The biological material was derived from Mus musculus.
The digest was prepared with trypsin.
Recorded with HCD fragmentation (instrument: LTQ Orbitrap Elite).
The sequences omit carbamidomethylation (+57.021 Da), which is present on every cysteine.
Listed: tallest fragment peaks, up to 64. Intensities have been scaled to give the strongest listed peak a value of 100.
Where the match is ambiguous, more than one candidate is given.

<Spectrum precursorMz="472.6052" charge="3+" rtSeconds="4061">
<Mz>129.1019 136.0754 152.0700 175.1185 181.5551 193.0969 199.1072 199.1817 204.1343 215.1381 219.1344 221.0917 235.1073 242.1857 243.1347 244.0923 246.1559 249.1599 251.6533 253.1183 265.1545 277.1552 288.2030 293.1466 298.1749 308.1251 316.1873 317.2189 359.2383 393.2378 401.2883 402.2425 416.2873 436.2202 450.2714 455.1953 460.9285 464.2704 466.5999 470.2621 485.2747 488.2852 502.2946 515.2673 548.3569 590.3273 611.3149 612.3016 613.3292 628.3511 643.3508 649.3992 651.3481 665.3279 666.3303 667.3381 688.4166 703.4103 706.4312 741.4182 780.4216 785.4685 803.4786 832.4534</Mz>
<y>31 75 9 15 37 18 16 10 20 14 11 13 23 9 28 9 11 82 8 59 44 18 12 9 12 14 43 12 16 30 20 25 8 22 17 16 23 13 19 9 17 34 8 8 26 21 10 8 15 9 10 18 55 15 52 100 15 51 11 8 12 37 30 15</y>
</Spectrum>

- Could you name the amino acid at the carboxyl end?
  Arginine, written R.

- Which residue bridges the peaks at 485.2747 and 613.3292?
  Observed 128.0545, residue mass 128.0586, matched to glutamine (Q).

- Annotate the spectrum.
  175.1185 [y1]; 242.1857 [b2]; 243.1347 [b4++]; 288.2030 [y2]; 393.2378 [y7-H2O++]; 401.2883 [y3]; 402.2425 [y7++]; 466.5999 [precursor-H2O+++]; 485.2747 [b4]; 548.3569 [y4]; 613.3292 [b5]; 643.3508 [y11-NH3++]; 649.3992 [y5]; 688.4166 [y6-H2O]; 706.4312 [y6]; 785.4685 [y7-H2O]; 803.4786 [y7]

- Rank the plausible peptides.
  LKDQQPGTFLLR
Assignment confidence: high, 99%

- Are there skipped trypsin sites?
  Cleavage did not occur after K2; the total is 1.